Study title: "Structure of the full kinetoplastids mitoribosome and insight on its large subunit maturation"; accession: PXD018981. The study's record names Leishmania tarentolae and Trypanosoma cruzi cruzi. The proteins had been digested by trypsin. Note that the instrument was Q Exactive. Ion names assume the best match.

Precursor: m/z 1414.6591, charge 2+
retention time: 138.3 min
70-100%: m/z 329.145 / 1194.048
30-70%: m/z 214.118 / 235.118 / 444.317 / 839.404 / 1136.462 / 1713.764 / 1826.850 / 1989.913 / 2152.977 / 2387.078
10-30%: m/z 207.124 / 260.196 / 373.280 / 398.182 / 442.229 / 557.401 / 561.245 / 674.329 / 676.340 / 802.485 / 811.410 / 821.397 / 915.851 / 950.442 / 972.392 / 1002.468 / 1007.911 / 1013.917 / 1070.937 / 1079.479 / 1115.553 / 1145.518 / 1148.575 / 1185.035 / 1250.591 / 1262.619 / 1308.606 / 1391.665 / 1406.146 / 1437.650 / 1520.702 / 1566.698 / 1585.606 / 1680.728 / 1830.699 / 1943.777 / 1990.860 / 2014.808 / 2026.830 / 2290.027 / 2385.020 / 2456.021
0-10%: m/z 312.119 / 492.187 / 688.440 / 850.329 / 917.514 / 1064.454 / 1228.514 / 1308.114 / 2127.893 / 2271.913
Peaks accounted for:
260.20,y2+ +IK
373.28,y3+ +L
444.32,y4+ +A
557.40,y5+ +L
688.44,y6+ +M
802.49,y7+ +N
917.51,y8+ +D
1148.58,y10+ +C(+57.02)A
1308.61,y11+ +C(+57.02)
1437.65,y12+ +E
1566.70,y13+ +E
1713.76,y14+ +F
1826.85,y15+ +L
1989.91,y16+ +Y
2152.98,y17+ +Y
2290.03,y18+ +H
1145.52,y18++
2387.08,y19+ +P
1194.05,y19++
1250.59,y20++ +I
1308.11,y21++ +D
214.12,b2+ +NV
329.15,b3+ +D
442.23,b4+ +I
676.34,b6+ +PH
839.40,b7+ +Y
1002.47,b8+ +Y
1115.55,b9+ +L
1262.62,b10+ +F
1391.67,b11+ +E
1520.70,b12+ +E
1680.73,b13+ +C(+57.02)
2026.83,b16+ +C(+57.02)AD
1013.92,b16++
1070.94,b17++ +N
2271.91,b18+ +M
1136.46,b18++
2385.02,b19+ +L
2456.02,b20+ +A
1228.51,b20++
1185.04,y19-H2O++
312.12,b3-NH3+
821.40,b7-H2O+
811.41,a7+
1406.15,precursor-NH3++
207.12,internal PH-CO
235.12,internal PH
398.18,internal PHY
561.25,internal PHYY
674.33,internal PHYYL
Peptide call: NVDIPHYYLFEEC(+57.02)C(+57.02)ADNMLALIK
P(correct): 0.99
Formula: C126H190N30O38S3
Error: +0.6 ppm
Bonds covered: 19 of 22
Measured neutral mass: 2827.304 Da
Order taken from the database: N1-V2, C14-A15, I22-K23